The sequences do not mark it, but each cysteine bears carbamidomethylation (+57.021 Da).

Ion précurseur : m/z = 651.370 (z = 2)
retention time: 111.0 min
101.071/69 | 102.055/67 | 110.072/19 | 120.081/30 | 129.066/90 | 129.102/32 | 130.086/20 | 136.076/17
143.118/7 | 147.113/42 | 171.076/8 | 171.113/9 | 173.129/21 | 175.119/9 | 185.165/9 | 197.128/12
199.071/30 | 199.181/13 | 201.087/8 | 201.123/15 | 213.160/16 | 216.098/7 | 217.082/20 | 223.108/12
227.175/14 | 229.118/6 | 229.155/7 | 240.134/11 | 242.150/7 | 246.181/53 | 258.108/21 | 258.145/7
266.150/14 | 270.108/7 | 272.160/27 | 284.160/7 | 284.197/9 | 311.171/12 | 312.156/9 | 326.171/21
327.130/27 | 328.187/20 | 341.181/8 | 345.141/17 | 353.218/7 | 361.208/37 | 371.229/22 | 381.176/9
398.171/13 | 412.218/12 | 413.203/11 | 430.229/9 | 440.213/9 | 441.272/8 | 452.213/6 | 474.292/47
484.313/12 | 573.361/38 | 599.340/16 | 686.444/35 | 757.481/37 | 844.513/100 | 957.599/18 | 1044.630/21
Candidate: GAESLSALVLDVK
ID confidence: 0.99
Modifications: none; Explained intensity: 74%; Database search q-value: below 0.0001; Observed mass: 1300.725 Da; Residues whose order the peaks leave open: G1-A2
Ions assigned:
a2 101.071
E immonium 102.055
b2 129.066
y1-H2O 129.102
y1-NH3 130.086
y1 147.113
SL-CO internal 173.129
LV-CO internal 185.165
ES-H2O internal 199.071
AE internal 201.087
SL internal 201.123
LV internal 213.160
ES internal 217.082
LD internal 229.118
y2-NH3 229.155
y2 246.181
b3 258.108
LSA internal 272.160
ALV internal 284.197
b4-H2O 327.130
VLD internal 328.187
b4 345.141
y3 361.208
SALV internal 371.229
b5-H2O 440.213
LVLD internal 441.272
y4 474.292
y5 573.361
y6 686.444
y7 757.481
y8 844.513
y9 957.599
y10 1044.630

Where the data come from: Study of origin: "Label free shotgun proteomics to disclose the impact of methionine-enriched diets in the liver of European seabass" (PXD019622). The sample was obtained from Dicentrarchus labrax. Recorded for this sample: material: liver; time: 85 days of feeding. Protein digestion was performed with trypsin. The spectra were recorded on Q Exactive.